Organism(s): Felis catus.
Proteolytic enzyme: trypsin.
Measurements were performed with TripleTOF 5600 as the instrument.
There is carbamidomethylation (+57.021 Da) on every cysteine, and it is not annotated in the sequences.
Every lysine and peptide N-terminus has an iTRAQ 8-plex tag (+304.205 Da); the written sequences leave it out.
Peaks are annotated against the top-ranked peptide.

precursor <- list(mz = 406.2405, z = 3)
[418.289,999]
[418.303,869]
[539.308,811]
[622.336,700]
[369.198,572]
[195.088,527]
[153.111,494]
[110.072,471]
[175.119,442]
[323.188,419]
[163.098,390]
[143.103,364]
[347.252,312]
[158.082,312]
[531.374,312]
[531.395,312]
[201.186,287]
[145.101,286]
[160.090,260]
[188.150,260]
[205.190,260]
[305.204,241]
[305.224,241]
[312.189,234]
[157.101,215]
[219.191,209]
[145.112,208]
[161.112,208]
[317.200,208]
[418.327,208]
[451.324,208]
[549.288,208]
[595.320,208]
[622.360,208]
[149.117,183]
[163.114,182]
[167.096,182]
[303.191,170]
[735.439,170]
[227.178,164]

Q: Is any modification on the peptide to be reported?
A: Yes. The peptide carries the following: oxidation on M3.

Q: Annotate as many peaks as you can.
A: immonium H at 110.07 | y1 at 175.12 | y3 at 369.20 | b1 at 418.30 | b2 at 531.37 | y5 at 539.31 | b4 at 735.44

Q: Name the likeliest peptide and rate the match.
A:
#1 LIM[+15.9949]GIGHR (confidence 0.99)